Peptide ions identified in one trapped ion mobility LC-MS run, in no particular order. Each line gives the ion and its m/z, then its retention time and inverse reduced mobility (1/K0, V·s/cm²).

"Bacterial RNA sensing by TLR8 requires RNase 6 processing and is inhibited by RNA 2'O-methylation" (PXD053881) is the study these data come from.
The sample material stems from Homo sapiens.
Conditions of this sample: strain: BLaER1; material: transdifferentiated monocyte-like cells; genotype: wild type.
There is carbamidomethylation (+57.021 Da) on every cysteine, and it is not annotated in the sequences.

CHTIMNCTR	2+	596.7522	7.3	0.908
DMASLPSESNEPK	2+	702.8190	31.5	0.970
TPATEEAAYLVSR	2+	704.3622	48.7	0.977
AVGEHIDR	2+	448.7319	20.4	0.789
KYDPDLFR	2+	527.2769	54.5	0.860
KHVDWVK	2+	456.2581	6.6	0.808
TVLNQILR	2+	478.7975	53.3	0.813
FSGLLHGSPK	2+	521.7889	19.7	0.870
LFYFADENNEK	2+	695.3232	53.1	0.974
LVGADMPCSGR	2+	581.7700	24.5	0.860
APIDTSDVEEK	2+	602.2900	20.2	0.931
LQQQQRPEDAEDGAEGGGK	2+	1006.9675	7.9	1.095
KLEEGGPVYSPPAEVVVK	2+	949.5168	47.5	1.154
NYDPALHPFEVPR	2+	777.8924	54.1	0.994
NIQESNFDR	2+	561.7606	16.3	0.869
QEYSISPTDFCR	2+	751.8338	53.5	0.986
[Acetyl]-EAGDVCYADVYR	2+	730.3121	48.4	1.007
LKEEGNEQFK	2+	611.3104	7.8	0.912